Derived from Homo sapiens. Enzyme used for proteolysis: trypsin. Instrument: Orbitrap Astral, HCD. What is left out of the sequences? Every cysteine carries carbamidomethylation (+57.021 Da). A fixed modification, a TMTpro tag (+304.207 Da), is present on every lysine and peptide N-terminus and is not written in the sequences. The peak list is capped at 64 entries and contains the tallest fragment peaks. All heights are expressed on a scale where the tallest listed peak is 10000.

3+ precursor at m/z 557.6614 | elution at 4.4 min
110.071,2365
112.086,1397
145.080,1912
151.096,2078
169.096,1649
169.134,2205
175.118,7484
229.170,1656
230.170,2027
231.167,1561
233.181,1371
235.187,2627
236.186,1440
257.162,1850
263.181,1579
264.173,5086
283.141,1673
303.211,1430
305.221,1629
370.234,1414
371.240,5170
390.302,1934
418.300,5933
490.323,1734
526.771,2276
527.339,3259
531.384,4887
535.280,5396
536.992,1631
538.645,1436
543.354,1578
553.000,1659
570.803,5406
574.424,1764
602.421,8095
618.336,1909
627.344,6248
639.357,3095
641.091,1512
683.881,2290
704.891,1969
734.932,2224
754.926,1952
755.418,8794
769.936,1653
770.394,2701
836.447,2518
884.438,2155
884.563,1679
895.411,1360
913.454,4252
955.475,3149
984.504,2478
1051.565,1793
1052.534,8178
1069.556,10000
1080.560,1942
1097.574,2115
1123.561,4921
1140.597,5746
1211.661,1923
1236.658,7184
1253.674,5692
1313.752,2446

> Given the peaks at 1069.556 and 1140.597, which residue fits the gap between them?
The two peaks differ by 71.041; this matches alanine (A), residue mass 71.037.

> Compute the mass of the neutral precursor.
The value is 1669.962 Da, the product of (m/z − 1.00728) and 3.

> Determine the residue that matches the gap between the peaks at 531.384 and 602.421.
The residue matching the gap of 71.037 is alanine (A), residue mass 71.037.

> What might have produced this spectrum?
IIAPANMERPVR - 99%

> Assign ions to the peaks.
112.086: Imm-R-NH3, 169.096: internal AP, 175.118: y1, 257.162: y2-NH3, 264.173: y4²⁺, 283.141: internal PAN, 371.240: y3, 390.302: a1, 418.300: b1, 526.771: y9-NH3²⁺, 527.339: y4, 531.384: b2, 535.280: y9²⁺, 570.803: y10²⁺, 574.424: a3, 602.421: b3, 618.336: y11-H2O²⁺, 627.344: y11²⁺, 639.357: y5-NH3, 770.394: y6-NH3, 884.438: y7-NH3, 884.563: b6, 955.475: y8-NH3, 1051.565: y9-H2O, 1052.534: y9-NH3, 1069.556: y9, 1123.561: y10-NH3, 1140.597: y10, 1236.658: y11-NH3, 1253.674: y11